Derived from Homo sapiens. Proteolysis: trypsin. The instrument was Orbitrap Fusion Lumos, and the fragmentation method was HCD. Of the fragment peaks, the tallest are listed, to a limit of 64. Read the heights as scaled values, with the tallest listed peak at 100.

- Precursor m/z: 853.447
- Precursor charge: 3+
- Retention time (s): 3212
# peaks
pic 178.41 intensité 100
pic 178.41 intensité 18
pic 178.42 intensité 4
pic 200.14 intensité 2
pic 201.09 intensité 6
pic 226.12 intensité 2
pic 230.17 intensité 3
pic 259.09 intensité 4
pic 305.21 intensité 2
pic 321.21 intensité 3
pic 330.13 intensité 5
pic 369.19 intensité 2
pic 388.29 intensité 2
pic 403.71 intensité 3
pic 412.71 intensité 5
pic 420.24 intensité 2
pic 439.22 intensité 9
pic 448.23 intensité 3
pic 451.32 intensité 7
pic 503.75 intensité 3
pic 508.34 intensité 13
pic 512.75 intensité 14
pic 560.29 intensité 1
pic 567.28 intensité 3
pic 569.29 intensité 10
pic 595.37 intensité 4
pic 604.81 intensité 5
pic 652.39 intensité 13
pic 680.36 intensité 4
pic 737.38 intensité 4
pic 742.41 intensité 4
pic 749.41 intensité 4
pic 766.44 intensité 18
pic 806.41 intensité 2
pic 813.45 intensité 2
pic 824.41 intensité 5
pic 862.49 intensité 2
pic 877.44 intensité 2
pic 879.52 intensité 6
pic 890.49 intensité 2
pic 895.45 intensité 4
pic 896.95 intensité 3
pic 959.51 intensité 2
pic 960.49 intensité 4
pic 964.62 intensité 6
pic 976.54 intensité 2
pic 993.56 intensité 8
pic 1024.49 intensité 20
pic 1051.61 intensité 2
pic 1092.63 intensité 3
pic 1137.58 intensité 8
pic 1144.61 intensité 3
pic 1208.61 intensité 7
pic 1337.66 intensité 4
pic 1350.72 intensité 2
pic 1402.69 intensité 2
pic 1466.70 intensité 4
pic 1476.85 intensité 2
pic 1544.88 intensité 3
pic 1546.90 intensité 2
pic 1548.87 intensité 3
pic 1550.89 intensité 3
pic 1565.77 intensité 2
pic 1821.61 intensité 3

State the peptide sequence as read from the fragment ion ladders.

The precursor's neutral mass is 2557.319 Da, given m/z 853.447 and charge 3+.

y ladder as read from the C-terminus, with water plus a proton (19.018) as the base:
y1 451.32: +432.30 = K(+304.21)
y2 508.34: +57.02 = G
y3 595.37: +87.03 = S
y4 652.39: +57.02 = G
y5 766.44: +114.05 = N
y6 879.52: +113.08 = L/I
y7 993.56: +114.04 = N
y8 1092.63: +99.07 = V
y10 1350.72: +258.09 = a gap consistent with E + E
MH+ - last y ion: 1207.61 = an unassigned stretch

b ladder from the N-terminus, baseline proton = 1.007:
b1 420.24: +419.23 = D with the terminal +304.21
b2 567.28: +147.04 = M(+15.99)
b3 680.36: +113.08 = L/I
b4 737.38: +57.02 = G
b5 824.41: +87.03 = S
b6 895.45: +71.04 = A
b7 1024.49: +129.04 = E
b8 1137.58: +113.09 = L/I
b9 1208.61: +71.03 = A
b10 1337.66: +129.05 = E
b11 1466.70: +129.04 = E
b12 1565.77: +99.07 = V

The peptide comes out as [TMTpro]-DM[Oxidation]LGSAELAEEVNLNGSGK[TMTpro], calculated mass 2557.319 Da. Caveat: nothing in these steps tells L from I.

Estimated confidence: 0.99
Labelled peaks: tag ion (305.21); internal AEE (330.13); b1 (420.24); y1 (451.32); y2 (508.34); b2 (567.28); y3 (595.37); y4 (652.39); b3 (680.36); b4 (737.38); y5-NH3 (749.41); y5 (766.44); b5-H2O (806.41); b5 (824.41); y6-NH3 (862.49); b6-H2O (877.44); y6 (879.52); b6 (895.45); b7-CH4SO (960.49); y7-NH3 (976.54); y7 (993.56); b7 (1024.49); y8 (1092.63); b8 (1137.58); b9-CH4SO (1144.61); b9 (1208.61); b10 (1337.66); y10 (1350.72); b11 (1466.70); b12 (1565.77)